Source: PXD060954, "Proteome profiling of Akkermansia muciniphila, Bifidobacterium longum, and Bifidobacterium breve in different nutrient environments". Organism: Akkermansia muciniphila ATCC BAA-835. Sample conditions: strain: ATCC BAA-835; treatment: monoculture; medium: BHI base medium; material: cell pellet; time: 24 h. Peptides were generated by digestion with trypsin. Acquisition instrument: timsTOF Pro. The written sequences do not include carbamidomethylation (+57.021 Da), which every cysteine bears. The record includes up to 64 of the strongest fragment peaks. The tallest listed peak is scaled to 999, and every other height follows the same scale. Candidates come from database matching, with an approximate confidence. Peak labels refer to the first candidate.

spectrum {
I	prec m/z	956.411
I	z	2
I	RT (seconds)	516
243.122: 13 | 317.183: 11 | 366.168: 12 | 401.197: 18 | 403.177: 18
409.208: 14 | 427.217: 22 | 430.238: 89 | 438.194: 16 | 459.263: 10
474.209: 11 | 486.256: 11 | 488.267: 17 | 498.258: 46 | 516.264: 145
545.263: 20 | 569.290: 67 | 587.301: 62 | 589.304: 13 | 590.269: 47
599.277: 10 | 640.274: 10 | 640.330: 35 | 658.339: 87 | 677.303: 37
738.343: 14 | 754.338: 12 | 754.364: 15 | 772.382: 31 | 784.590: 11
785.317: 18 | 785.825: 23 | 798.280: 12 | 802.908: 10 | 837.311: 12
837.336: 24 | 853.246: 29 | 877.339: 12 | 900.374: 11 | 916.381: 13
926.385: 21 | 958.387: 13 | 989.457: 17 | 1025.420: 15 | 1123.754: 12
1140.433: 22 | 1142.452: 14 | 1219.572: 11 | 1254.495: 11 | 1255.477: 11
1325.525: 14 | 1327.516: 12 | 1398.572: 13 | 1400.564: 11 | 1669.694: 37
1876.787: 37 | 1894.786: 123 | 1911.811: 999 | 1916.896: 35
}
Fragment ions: y4 at 430.238, y5 at 590.269, y6 at 677.303, y7 at 837.336, y9 at 1025.420, y10 at 1140.433, y11 at 1254.495, y12 at 1325.525, y16 at 1669.694, b5 at 516.264, b6 at 587.301, b7 at 658.339, b8 at 772.382, b4-H2O at 427.217, b5-H2O at 498.258, b6-H2O at 569.290, b7-H2O at 640.330, b8-H2O at 754.364, a5 at 488.267, parent at 1911.811
Match: LETTAAANDTSCSCPSAR [99%]
PTMs: only the fixed ones; Explained intensity: 72%; Backbone bonds with an ion: 10 of 17; Protein match: DUF883 domain-containing protein (Amuc_0162, B2ULW2); Protein positions: 8-25; Protein's organism: Akkermansia muciniphila; Observed mass: 1910.807 Da; Cleavage: one end was not made by the enzyme; Order taken from the database: L1-E2, T3-A5, T10-S11, P15-R18